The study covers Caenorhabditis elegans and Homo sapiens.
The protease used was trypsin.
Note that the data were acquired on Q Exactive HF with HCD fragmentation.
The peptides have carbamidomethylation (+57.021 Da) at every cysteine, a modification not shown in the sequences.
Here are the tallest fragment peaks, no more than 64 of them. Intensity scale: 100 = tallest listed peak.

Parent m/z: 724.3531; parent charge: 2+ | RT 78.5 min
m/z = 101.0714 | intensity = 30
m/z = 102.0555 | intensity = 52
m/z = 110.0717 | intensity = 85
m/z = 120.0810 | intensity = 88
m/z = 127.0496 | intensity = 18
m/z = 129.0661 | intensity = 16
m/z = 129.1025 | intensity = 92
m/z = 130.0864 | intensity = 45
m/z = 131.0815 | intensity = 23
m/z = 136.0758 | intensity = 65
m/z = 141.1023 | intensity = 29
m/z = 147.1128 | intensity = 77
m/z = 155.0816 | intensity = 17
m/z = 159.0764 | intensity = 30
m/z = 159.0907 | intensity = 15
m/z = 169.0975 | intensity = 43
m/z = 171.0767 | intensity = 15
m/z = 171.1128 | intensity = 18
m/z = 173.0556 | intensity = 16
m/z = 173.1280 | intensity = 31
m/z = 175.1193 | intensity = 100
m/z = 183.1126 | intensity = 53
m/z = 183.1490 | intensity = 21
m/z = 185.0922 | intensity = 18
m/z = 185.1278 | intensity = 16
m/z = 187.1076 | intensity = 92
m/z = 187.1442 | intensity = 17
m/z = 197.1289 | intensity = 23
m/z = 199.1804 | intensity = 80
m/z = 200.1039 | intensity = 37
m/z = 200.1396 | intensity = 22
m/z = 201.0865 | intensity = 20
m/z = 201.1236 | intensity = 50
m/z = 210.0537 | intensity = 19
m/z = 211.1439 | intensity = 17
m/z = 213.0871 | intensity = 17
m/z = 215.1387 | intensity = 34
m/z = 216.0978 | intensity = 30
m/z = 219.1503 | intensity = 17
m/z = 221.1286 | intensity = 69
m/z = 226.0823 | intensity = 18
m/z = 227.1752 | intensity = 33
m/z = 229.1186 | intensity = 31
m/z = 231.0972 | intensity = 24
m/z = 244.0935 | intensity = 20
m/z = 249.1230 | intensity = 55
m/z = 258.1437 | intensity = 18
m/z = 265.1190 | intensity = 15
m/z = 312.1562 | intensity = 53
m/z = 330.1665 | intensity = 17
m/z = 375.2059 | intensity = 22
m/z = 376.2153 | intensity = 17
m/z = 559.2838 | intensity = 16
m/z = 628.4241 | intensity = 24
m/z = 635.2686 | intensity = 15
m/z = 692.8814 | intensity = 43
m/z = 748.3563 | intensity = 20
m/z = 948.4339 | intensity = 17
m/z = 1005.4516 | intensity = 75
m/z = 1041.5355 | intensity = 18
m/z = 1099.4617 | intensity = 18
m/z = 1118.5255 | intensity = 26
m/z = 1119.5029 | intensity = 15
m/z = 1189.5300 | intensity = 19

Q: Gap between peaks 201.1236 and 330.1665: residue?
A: Between the peaks lies a gap of 129.0429, matching glutamate (E), for which the residue mass is 129.0426.

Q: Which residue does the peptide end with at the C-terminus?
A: Residue: arginine (R).

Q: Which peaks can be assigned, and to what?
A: imm. E at 102.0555, a2 at 173.1280, y1 at 175.1193, b2-18 at 183.1126, b2 at 201.1236, b3-18 at 312.1562, b3 at 330.1665, y5 at 635.2686, y6 at 748.3563, y8 at 948.4339, y9 at 1005.4516, y10 at 1118.5255

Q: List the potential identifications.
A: VTELGAELSN(deam)EER [0.90]

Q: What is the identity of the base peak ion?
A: You are looking at y1 at m/z 175.1193, which corresponds to the last residue (R), charge 1+.

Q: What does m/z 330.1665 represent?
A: m/z 330.1665 is b3: the first 3 residues (VTE), charge 1+.

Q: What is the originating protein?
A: 14-3-3-like protein 2 (ftt-2, Q20655, Caenorhabditis elegans), residues 31 to 43.

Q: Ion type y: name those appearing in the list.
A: y1, y5, y6, y8, y9 and y10.